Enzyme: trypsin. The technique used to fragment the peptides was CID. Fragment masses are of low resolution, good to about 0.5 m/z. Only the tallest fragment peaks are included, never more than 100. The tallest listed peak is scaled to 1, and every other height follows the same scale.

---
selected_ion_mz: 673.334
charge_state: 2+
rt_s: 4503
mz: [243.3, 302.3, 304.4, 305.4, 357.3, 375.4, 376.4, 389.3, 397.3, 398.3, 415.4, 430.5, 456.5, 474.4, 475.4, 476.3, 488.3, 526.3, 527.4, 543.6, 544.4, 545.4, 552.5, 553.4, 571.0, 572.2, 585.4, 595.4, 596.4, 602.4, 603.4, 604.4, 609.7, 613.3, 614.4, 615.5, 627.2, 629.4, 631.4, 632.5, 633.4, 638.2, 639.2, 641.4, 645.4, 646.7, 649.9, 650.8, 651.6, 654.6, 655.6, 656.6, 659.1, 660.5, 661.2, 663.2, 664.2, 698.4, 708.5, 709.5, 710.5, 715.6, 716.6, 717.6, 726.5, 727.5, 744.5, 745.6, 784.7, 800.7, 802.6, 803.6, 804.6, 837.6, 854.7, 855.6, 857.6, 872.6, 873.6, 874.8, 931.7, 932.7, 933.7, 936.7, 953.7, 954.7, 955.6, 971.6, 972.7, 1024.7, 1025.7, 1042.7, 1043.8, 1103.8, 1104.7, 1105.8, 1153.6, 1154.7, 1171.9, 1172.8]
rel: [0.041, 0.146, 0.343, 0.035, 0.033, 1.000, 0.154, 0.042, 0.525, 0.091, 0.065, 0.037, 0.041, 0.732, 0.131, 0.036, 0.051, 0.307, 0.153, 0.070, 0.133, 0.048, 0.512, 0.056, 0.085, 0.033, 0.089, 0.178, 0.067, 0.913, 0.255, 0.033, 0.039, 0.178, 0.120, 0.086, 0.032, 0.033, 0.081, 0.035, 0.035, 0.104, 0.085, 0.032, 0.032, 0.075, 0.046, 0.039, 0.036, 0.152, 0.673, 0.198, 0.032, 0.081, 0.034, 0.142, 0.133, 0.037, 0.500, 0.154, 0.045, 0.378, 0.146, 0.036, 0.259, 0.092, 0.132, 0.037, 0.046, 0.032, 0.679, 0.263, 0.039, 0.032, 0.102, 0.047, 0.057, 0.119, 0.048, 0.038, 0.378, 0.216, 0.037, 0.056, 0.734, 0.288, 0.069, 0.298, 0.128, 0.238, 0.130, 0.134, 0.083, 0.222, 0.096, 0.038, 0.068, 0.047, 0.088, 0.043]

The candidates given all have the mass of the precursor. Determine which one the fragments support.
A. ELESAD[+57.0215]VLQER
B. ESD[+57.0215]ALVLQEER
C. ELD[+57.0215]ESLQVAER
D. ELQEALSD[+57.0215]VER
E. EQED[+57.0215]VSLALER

Candidate C: ELD[+57.0215]ESLQVAER.

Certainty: 0.90
Marked peaks:
b2: 243.3
y2: 304.4
y3-H2O: 357.3
y3: 375.4
y3 isotope: 376.4
b3-H2O: 397.3
b3-H2O isotope: 398.3
b3: 415.4
y4-H2O: 456.5
y4: 474.4
y4 isotope: 475.4
b4: 544.4
b4 isotope: 545.4
y9++: 552.5
y5: 602.4
y5 isotope: 603.4
b5-H2O: 613.3
b5: 631.4
b5 isotope: 632.5
y6: 715.6
y6 isotope: 716.6
b6-H2O: 726.5
b6-H2O isotope: 727.5
b6: 744.5
b6 isotope: 745.6
y7: 802.6
y7 isotope: 803.6
b7: 872.6
b7 isotope: 873.6
y8: 931.7
y8 isotope: 932.7
b8-H2O: 953.7
b8-H2O isotope: 954.7
b8: 971.6
b8 isotope: 972.7
b9-H2O: 1024.7
b9-H2O isotope: 1025.7
b9: 1042.7
b9 isotope: 1043.8
y9: 1103.8
y9 isotope: 1104.7